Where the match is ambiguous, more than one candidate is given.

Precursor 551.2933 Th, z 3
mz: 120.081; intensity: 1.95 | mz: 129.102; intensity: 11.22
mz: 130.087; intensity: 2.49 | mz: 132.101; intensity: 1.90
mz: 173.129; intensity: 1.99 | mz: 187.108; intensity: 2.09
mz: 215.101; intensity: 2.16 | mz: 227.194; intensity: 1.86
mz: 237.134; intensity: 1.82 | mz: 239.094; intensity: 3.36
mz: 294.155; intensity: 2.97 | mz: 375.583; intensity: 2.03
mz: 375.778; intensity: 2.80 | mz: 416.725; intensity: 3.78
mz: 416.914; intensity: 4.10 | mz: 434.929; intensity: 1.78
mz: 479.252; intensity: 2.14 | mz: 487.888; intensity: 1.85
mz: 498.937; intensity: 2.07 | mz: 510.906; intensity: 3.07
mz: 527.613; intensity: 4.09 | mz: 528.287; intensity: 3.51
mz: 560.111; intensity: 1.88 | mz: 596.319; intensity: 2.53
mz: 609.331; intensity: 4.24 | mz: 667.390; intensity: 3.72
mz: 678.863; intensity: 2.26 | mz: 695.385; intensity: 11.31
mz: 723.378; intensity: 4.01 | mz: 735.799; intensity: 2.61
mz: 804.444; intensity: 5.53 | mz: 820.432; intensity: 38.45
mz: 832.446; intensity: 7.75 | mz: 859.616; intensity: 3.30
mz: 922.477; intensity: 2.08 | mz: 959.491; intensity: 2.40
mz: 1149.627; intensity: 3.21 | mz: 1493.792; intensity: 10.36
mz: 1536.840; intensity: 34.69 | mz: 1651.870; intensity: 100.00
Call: DVRPQVHPNYRISA
Confidence: 0.99
Mods: none; Monoisotopic mass: 1650.8590 Da; Intensity explained: 73%; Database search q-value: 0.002; Protein: V-type proton ATPase subunit G 2 (ATP6V1G2, O95670)
Peak annotations: 187.11 -> a2, 215.10 -> b2, 416.73 -> b7++, 479.25 -> y8++, 596.32 -> b5, 609.33 -> y5, 667.39 -> a6, 695.39 -> b6, 723.38 -> y6, 804.44 -> a7, 820.43 -> y7, 832.45 -> b7, 1536.84 -> y13, 1651.87 -> parent

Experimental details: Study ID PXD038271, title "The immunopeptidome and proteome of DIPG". The sample under study is from Homo sapiens. Enzyme: none (no digestion step).